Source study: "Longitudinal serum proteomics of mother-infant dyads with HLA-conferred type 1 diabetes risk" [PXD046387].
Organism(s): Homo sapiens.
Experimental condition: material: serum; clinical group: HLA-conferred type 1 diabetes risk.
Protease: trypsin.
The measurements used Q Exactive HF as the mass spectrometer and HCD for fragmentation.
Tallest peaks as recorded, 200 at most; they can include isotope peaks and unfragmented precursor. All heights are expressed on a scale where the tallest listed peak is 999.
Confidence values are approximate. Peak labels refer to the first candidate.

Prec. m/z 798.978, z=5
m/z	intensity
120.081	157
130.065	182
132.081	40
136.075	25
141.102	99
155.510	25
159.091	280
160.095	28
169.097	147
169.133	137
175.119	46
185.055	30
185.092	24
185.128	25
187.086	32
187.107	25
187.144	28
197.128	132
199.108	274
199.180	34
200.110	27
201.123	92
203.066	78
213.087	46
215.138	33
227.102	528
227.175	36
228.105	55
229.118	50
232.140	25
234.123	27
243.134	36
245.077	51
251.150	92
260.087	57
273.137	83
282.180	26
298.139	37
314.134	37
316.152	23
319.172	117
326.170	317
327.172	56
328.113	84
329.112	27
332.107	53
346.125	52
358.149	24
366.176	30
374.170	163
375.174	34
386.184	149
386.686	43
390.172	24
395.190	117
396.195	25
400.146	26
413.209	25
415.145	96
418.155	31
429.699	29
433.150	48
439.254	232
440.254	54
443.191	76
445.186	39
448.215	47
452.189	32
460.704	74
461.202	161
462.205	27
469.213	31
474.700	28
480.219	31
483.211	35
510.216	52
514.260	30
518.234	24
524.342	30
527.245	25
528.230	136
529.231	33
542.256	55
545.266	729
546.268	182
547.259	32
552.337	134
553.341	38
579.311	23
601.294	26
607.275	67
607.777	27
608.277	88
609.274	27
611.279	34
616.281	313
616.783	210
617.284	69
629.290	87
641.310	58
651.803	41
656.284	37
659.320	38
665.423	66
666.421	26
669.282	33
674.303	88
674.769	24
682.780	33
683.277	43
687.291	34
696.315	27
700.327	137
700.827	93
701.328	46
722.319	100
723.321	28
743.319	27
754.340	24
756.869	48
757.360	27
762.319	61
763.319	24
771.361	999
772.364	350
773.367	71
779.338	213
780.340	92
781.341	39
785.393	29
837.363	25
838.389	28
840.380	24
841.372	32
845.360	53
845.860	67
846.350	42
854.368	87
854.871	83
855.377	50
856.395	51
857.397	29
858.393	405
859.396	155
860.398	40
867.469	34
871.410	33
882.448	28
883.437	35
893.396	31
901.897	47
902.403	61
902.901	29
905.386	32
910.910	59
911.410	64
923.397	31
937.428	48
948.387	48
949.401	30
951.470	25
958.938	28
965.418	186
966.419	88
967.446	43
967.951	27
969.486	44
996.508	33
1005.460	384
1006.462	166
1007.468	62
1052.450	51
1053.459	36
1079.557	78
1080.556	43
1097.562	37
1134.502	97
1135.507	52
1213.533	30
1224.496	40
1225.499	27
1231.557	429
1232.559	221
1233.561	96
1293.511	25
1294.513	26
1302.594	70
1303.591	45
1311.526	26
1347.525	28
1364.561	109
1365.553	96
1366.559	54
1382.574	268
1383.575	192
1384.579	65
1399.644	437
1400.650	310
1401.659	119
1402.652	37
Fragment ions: 175.119 is y1 +R | 232.140 is y2 +G | 319.172 is y3 +S | 448.215 is y4 +E | 545.266 is y5 +P | 273.137 is y5²⁺ | 674.303 is y6 +E | 771.361 is y7 +P | 386.184 is y7²⁺ | 858.393 is y8 +S | 429.699 is y8²⁺ | 1005.460 is y9 +F | 1134.502 is y10 +E | 1231.557 is y11 +P | 616.281 is y11²⁺ | 1302.594 is y12 +A | 651.803 is y12²⁺ | 1399.644 is y13 +P | 700.327 is y13²⁺ | 756.869 is y14²⁺ +L | 251.150 is b2 +LH | 366.176 is b3 +D | 480.219 is b4 +N | 608.277 is b5 +Q | 722.319 is b6 +N | 779.338 is b7 +G | 390.172 is b7²⁺ | 965.418 is b8 +W | 483.211 is b8²⁺ | 1052.450 is b9 +S | 1224.496 is b11 +GD | 1311.526 is b12 +S | 1382.574 is b13 +A | 854.368 is b16²⁺ +PVE | 910.910 is b17²⁺ +L | 967.446 is b18²⁺ +I | 754.340 is y7-NH3 | 840.380 is y8-H2O | 841.372 is y8-NH3 | 607.275 is y11-H2O²⁺ | 762.319 is b7-NH3 | 948.387 is b8-NH3 | 474.700 is b8-NH3²⁺ | 1293.511 is b12-H2O | 1294.513 is b12-NH3 | 1364.561 is b13-H2O | 682.780 is b13-H2O²⁺ | 683.277 is b13-NH3²⁺ | 845.360 is b16-H2O²⁺ | 845.860 is b16-NH3²⁺ | 902.403 is b17-NH3²⁺ | 958.938 is b18-NH3²⁺ | 937.428 is a8 | 141.102 is internal-AP-CO | 169.097 is internal-AP | 169.133 is internal-PV-CO | 185.055 is internal-DS-H2O | 185.092 is internal-SP | 187.144 is internal-TL-CO | 197.128 is internal-PV | 199.108 is internal-PE-CO | 199.180 is internal-LI-CO | 201.123 is internal-LS | 203.066 is internal-DS | 215.138 is internal-TL | 227.102 is internal-PE | 227.175 is internal-LI | 229.118 is internal-VE | 243.134 is internal-EL | 245.077 is internal-DE | 260.087 is internal-SGD | 282.180 is internal-LPA | 298.139 is internal-APE | 314.134 is internal-SPE | 316.152 is internal-LSD | 326.170 is internal-PVE | 328.113 is internal-DET-H2O | 332.107 is internal-SDE | 346.125 is internal-DET | 358.149 is internal-NGW | 374.170 is internal-PEF | 395.190 is internal-PAPE | 439.254 is internal-PVEL | 461.202 is internal-PEFS | 542.256 is internal-PAPEF | 552.337 is internal-PVELI | 629.290 is internal-PAPEFS | 665.423 is internal-PVELIL | 120.081 is imm. F | 159.091 is imm. W | 160.095 is imm. W M+1 | 200.110 is internal-PE-CO M+1 | 228.105 is internal-PE M+1 | 327.172 is internal-PVE M+1 | 375.174 is internal-PEF M+1 | 386.686 is y7²⁺ M+1 | 396.195 is internal-PAPE M+1 | 440.254 is internal-PVEL M+1 | 462.205 is internal-PEFS M+1 | 546.268 is y5 M+1 | 553.341 is internal-PVELI M+1 | 607.777 is y11-H2O²⁺ M+1 | 616.783 is y11²⁺ M+1 | 617.284 is y11²⁺ M+2 | 666.421 is internal-PVELIL M+1 | 700.827 is y13²⁺ M+1 | 701.328 is y13²⁺ M+2 | 723.321 is b6 M+1 | 763.319 is b7-NH3 M+1 | 772.364 is y7 M+1 | 773.367 is y7 M+2 | 780.340 is b7 M+1 | 781.341 is b7 M+2 | 854.871 is b16²⁺ M+1 | 855.377 is b16²⁺ M+2 | 859.396 is y8 M+1 | 860.398 is y8 M+2 | 902.901 is b17-NH3²⁺ M+1 | 911.410 is b17²⁺ M+1 | 966.419 is b8 M+1 | 967.951 is b18²⁺ M+1 | 1006.462 is y9 M+1 | 1007.468 is y9 M+2 | 1053.459 is b9 M+1 | 1135.507 is y10 M+1 | 1225.499 is b11 M+1 | 1232.559 is y11 M+1 | 1233.561 is y11 M+2 | 1303.591 is y12 M+1 | 1365.553 is b13-H2O M+1 | 1366.559 is b13-H2O M+2 | 1383.575 is b13 M+1 | 1384.579 is b13 M+2 | 1400.650 is y13 M+1 | 1401.659 is y13 M+2 | 1402.652 is y13 M+3
First choice: LHDNQNGWSGDSAPVELILSDETLPAPEFSPEPESGR
Chance of being right: 99%
Modifications: none | Elemental formula: C173H260N46O63 | Matched intensity: 85% | Bonds covered: 28 of 36 | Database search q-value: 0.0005 | Protein's organism: Homo sapiens | Observed mass: 3989.854 Da